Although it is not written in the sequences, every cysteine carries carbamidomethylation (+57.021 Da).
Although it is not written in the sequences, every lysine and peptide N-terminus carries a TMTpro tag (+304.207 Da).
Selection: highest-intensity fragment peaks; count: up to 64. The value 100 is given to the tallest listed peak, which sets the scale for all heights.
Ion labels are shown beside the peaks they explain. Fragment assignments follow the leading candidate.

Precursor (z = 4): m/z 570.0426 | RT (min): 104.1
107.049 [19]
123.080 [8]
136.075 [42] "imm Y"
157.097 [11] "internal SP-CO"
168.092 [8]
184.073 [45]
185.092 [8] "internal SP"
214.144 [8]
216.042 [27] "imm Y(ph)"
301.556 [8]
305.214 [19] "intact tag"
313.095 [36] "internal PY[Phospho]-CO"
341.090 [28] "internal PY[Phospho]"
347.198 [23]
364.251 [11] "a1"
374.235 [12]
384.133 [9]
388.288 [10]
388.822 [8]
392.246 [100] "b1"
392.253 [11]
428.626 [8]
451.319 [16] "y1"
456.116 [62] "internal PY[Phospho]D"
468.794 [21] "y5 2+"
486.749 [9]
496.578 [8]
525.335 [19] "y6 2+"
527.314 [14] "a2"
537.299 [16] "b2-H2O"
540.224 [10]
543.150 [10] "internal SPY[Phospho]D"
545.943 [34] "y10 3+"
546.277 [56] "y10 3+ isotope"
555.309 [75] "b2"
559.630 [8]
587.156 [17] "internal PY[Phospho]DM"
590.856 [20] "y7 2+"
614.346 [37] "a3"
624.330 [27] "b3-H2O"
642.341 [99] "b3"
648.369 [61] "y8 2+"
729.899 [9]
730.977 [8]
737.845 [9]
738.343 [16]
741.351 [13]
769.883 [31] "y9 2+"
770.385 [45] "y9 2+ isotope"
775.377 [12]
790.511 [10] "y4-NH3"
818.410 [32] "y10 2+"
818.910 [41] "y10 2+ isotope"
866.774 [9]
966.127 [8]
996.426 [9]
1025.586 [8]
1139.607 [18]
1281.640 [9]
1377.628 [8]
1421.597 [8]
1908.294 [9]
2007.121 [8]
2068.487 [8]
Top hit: SYSPY[Phospho]DMLESIRK
Match confidence: high, 99%
Next best: none found
Molecular formula: C86[13C]14H160N19[15N]4O32PS
Precursor error: +0.2 ppm
Matched intensity: 73%
Neutral mass: 2276.141 Da
Order not fixed by the main ion series: E9-R12

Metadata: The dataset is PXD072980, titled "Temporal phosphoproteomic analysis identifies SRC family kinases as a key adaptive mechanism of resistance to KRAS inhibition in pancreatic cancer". The specimen is from Homo sapiens. Experimental condition: strain: SU.86.86; material: pancreatic cancer cells. Digestion: trypsin. Instrument and fragmentation method: Orbitrap Exploris 480, HCD.